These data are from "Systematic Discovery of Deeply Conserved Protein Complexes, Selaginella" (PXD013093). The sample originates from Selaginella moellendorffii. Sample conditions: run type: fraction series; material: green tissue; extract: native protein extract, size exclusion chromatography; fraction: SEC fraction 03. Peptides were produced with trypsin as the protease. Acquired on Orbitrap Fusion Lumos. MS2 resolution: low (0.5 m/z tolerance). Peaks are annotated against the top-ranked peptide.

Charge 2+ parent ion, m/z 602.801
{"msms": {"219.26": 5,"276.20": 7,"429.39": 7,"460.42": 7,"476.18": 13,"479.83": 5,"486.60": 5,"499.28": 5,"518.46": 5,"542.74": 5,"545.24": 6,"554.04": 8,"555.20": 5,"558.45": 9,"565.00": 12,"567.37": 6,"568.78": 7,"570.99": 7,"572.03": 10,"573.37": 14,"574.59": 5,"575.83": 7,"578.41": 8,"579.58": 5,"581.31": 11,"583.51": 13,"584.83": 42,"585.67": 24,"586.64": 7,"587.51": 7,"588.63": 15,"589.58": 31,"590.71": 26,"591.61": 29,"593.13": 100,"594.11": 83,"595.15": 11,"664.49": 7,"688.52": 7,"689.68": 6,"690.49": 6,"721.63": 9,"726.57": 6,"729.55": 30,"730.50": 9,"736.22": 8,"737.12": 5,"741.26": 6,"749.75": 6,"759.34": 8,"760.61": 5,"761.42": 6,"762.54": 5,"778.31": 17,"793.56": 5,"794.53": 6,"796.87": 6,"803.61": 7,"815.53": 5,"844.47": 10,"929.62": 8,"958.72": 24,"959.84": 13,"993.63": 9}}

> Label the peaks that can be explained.
y2 = 276.20 | y6 = 729.55 | y7 = 844.47 | y8 = 958.72 | y8++ = 479.83 | b4 = 476.18 | b5 = 573.37 | b8 = 929.62 | a2 = 219.26 | y6 iso1 = 730.50 | y8 iso1 = 959.84

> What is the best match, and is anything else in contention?
* VFNDPQLDTR [0.95]

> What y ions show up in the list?
y2, y6, y7 and y8.

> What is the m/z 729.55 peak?
m/z 729.55 is labelled y6, which refers to the last 6 residues (PQLDTR), charge 1+.

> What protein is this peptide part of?
Coatomer subunit gamma (SELMODRAFT_185391, D8T4Q4), residues 37 to 46 (other genes whose proteins hold it: 1).

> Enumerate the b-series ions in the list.
b4, b5 and b8.